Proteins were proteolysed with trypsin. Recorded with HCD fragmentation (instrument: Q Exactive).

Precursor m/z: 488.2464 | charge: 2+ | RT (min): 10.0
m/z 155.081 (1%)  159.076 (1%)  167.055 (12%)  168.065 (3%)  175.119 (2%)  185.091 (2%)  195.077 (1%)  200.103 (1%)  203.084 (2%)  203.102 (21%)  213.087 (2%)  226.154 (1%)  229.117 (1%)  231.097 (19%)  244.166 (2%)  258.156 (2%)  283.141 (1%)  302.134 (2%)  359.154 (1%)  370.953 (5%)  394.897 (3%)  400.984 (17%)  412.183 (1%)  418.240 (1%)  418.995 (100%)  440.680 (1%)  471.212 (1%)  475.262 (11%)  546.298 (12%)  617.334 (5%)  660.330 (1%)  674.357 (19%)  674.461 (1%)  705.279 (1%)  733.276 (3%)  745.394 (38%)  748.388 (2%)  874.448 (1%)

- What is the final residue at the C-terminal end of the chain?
  Arginine (R).

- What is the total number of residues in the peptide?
  11 residues in total.

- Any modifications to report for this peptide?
  No, none to report.

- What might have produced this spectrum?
  - TEAGAAGAATR: confident

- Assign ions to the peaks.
  745.39 [y9], 203.10 [a2], 674.36 [y8], 231.10 [b2], 546.30 [y6], 475.26 [y5], 617.33 [y7], 175.12 [y1], 302.13 [b3], 213.09 [b2-H2O], 258.16 [y2-H2O], 418.24 [y4], 359.15 [b4], 200.10 [internal AGA], 412.18 [b5-H2O]

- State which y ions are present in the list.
  y1, y4, y5, y6, y7, y8 and y9.